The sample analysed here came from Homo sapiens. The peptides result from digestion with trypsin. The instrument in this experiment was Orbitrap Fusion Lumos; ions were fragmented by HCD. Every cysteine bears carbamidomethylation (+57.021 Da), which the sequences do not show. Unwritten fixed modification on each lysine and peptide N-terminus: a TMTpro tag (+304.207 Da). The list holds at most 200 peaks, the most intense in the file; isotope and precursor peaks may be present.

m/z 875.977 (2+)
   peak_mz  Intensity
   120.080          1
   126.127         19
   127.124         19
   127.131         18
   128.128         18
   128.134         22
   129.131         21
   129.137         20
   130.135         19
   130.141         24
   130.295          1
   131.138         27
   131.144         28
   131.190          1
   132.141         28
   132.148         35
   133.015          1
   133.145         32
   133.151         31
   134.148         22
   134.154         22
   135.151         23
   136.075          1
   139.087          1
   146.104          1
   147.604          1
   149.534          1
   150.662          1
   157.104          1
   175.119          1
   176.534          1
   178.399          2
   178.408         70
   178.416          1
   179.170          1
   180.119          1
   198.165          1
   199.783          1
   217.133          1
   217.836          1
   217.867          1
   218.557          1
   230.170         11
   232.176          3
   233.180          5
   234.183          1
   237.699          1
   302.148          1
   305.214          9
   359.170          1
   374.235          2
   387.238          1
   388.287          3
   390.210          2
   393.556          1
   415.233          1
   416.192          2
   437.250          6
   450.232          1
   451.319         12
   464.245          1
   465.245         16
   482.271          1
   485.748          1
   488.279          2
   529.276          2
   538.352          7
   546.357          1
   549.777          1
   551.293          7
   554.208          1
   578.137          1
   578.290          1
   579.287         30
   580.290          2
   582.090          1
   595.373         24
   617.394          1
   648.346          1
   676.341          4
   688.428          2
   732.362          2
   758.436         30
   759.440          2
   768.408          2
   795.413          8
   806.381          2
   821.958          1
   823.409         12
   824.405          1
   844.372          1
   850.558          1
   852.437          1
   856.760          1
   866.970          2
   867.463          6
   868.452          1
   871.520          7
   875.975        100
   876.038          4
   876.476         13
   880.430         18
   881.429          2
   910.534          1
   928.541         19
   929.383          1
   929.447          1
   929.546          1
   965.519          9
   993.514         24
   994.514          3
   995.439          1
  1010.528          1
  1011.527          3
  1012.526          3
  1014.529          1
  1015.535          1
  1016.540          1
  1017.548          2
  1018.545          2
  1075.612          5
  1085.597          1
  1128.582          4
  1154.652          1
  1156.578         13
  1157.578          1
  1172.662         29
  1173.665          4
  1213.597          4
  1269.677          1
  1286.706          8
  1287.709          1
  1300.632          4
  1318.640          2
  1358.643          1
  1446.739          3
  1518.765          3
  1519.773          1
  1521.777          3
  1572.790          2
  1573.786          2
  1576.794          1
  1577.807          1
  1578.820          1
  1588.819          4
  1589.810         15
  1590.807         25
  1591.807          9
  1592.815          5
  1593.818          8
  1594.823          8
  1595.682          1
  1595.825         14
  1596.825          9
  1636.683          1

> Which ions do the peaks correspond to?
precursor++ (875.975) | tag reporter (132.148) | tag reporter (133.145) | tag reporter (133.151) | y_4+ (758.436) | b_2+ (579.287) | y_8+ (1172.662) | tag reporter (131.144) | tag reporter (132.141) | tag reporter (131.138) | y_3+ (595.373) | b_6+ (993.514) | tag reporter (130.141) | tag reporter (135.151) | tag reporter (134.148) | tag reporter (134.154) | tag reporter (128.134) | tag reporter (129.131) | tag reporter (129.137) | tag reporter (130.135) | y_6+ (928.541) | tag reporter (126.127) | tag reporter (127.124) | tag reporter (127.131) | tag reporter (128.128) | b_5+ (880.430) | b_1+ (465.245) | b_7+ (1156.578) | precursor++ isotope (876.476) | b_4+ (823.409) | y_1+ (451.319) | intact tag (305.214) | a_6+ (965.519) | y_9+ (1286.706) | a_4+ (795.413) | a_2+ (551.293) | y_5+ (871.520) | y_2+ (538.352) | precursor-NH3++ (867.463) | a_1+ (437.250) | y_7+ (1075.612) | b_9+ (1300.632) | y_8+ isotope (1173.665) | b_3+ (676.341) | a_7+ (1128.582) | b_8+ (1213.597) | b_6+ isotope (994.514) | y_4+ isotope (759.440) | int NPFG (416.192) | b_4-NH3+ (806.381) | precursor-H2O++ (866.970) | b_5+ isotope (881.429) | b_2+ isotope (580.290) | y_9-NH3+ (1269.677) | y_9+ isotope (1287.709) | int NPF (359.170) | int PFGI (415.233) | b_7+ isotope (1157.578) | b_4+ isotope (824.405) | y_6-H2O+ (910.534) | a_3+ (648.346) | a_5+ (852.437) | y_6+ isotope (929.546) | y_8-H2O+ (1154.652) | int PFG (302.148) | immonium F (120.080) | immonium Y (136.075)

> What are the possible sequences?
  CNPFGIYGSK, near certain